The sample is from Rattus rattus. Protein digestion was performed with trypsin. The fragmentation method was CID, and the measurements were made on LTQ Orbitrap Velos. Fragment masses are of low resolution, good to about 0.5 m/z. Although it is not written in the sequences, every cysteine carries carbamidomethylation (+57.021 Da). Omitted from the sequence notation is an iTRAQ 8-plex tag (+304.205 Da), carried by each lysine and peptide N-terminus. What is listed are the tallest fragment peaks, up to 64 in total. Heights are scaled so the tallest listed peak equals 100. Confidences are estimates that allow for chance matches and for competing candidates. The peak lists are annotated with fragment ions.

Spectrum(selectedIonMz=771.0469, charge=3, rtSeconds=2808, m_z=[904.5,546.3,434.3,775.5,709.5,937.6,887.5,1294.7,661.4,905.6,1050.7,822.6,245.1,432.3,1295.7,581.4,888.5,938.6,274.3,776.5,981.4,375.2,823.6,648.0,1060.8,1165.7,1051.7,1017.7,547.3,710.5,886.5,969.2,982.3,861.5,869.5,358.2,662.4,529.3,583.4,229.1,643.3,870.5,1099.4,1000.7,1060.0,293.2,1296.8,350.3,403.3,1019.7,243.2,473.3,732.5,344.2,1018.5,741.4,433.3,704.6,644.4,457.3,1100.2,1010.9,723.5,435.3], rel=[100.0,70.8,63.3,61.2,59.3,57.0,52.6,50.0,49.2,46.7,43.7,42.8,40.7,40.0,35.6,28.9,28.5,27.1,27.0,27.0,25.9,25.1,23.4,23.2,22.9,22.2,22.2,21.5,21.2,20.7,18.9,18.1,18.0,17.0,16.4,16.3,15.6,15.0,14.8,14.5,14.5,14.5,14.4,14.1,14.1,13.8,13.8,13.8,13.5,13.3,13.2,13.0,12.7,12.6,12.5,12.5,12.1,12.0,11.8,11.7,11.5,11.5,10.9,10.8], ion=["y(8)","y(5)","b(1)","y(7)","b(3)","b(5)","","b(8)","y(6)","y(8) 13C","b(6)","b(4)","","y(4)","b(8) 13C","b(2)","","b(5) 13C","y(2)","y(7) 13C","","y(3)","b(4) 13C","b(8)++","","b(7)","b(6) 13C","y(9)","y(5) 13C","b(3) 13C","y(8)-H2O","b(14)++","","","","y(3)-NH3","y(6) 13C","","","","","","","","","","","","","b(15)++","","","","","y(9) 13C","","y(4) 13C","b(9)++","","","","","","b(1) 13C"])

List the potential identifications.
EFQLDLDEIENDNGTVR, confident, 99%